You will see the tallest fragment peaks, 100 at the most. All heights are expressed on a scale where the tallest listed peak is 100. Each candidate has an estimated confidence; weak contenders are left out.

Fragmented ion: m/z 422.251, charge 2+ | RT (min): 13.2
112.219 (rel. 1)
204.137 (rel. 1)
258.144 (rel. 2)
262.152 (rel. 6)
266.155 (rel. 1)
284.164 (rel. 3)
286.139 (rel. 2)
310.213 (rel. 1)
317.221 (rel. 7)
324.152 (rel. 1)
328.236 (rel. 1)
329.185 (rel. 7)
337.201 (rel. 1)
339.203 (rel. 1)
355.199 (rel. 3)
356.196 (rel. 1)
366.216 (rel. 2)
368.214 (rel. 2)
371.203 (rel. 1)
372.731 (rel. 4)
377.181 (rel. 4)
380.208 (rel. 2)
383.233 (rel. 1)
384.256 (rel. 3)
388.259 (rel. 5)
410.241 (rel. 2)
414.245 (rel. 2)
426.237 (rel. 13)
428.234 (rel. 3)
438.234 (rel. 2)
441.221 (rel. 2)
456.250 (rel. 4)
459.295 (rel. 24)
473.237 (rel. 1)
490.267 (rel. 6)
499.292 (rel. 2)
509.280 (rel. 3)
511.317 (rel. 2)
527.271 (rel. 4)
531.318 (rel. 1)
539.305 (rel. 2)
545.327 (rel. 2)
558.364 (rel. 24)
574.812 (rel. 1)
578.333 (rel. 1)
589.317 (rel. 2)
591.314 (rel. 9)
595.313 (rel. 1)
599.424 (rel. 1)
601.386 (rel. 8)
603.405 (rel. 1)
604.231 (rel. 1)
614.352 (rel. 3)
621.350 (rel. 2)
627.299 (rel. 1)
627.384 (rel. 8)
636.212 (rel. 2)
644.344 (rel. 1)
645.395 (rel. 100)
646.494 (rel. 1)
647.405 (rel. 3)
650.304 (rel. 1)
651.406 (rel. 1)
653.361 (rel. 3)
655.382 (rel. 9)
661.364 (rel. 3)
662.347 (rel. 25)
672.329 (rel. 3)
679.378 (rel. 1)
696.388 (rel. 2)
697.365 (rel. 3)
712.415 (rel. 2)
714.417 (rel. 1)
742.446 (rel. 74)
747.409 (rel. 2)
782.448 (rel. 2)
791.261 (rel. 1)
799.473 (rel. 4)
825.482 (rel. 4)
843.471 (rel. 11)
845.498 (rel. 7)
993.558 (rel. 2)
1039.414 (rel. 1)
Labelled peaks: 204.137 y2 +GK, 317.221 y3 +I, 388.259 y4 +A, 459.295 y5 +A, 558.364 y6 +V, 645.395 y7 +S, 742.446 y8 +P, 286.139 b3 +TPS, 456.250 b5 +VA, 627.384 y7-H2O, 438.234 b5-H2O, 509.280 b6-H2O, 679.378 b8-H2O, 258.144 a3, 284.164 internal PSV, 329.185 internal SVAA, 355.199 internal PSVA, 426.237 internal PSVAA
Likeliest peptide: TPSVAAIGK (0.99)
PTMs: none; Monoisotopic mass: 842.4862 Da

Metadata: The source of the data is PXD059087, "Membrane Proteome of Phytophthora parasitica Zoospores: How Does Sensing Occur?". Taxon: Phytophthora nicotianae. The sample: material: zoospore flagella membrane fraction; time: zoospore stage; medium: V8 liquid medium, then 2% water agar for 7 days, zoospores released in water; extract: membrane-enriched (Mem-PER), SDS-PAGE gel band in-gel tryptic digest. The sample was digested using trypsin. The instrument was timsTOF Pro.